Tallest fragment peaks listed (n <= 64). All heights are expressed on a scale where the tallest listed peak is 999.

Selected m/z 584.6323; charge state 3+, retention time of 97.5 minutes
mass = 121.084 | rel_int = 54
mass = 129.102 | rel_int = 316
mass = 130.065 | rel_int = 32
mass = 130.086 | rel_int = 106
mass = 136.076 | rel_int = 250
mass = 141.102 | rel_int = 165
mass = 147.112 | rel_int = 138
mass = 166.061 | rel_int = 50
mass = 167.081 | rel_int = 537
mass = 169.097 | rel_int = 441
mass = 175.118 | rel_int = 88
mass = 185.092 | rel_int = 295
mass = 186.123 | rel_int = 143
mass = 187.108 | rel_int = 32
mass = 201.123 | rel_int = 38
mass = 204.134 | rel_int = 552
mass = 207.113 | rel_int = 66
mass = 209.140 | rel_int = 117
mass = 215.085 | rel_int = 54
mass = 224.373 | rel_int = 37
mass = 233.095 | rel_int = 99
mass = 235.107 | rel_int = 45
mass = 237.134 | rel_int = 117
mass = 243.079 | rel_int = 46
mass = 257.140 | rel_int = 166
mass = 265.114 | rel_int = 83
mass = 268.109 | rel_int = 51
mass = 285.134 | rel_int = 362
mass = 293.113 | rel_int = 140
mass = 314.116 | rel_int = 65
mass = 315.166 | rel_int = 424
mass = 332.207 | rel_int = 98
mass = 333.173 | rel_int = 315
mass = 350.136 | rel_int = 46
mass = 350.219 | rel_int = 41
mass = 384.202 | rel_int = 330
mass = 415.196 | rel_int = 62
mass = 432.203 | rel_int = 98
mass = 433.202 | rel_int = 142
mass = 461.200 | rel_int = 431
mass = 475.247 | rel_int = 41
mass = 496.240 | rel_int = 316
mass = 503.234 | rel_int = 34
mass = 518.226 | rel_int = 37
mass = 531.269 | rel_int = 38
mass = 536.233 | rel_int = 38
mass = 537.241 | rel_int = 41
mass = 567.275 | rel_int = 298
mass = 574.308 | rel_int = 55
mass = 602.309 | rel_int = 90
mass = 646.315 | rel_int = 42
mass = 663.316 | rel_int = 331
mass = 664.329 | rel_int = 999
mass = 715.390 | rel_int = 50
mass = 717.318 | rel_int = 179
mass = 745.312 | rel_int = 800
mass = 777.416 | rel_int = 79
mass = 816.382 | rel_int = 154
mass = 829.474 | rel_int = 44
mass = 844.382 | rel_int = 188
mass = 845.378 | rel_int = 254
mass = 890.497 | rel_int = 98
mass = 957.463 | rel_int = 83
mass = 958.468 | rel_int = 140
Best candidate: EMAFFHVLLPAYEGK
Estimated confidence: 0.99
Theoretical neutral mass: 1750.8753 Da | Precursor mass error: -0.1 ppm | Explained intensity: 72% | Backbone bonds with an ion: 8 of 14 | From protein: GTPase HflX (hflX, A0A0B6AFT8) | Residues: 357-371 | Organism: Priestia megaterium | Measured neutral mass: 1750.875 Da | Stretches of unproven order: E1-V7
Annotation:
147.112  y1
204.134  y2
333.173  y3
496.240  y4
567.275  y5
664.329  y6
777.416  y7
890.497  y8
129.102  y1-H2O
130.086  y1-NH3
186.123  y2-H2O
187.108  y2-NH3
315.166  y3-H2O
646.315  y6-H2O
243.079  b2-H2O
314.116  b3-H2O
745.312  b6-H2O
844.382  b7-H2O
957.463  b8-H2O
233.095  a2
141.102  int. PA-CO
169.097  int. PA
207.113  int. AY-CO
209.140  int. HV-CO
235.107  int. AY
237.134  int. HV
257.140  int. FH-CO
285.134  int. FH
293.113  int. YE
350.136  int. YEG
350.219  int. HVL
384.202  int. FHV
432.203  int. FFH
461.200  int. PAYE
518.226  int. PAYEG
531.269  int. FFHV
136.076  imm Y

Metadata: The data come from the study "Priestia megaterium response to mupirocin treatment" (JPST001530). The material is from Priestia megaterium NBRC 15308 = ATCC 14581. Experimental condition: strain: NBRC 15308 (ATCC 14581). Proteins were proteolysed with trypsin. The instrument in this experiment was Q Exactive.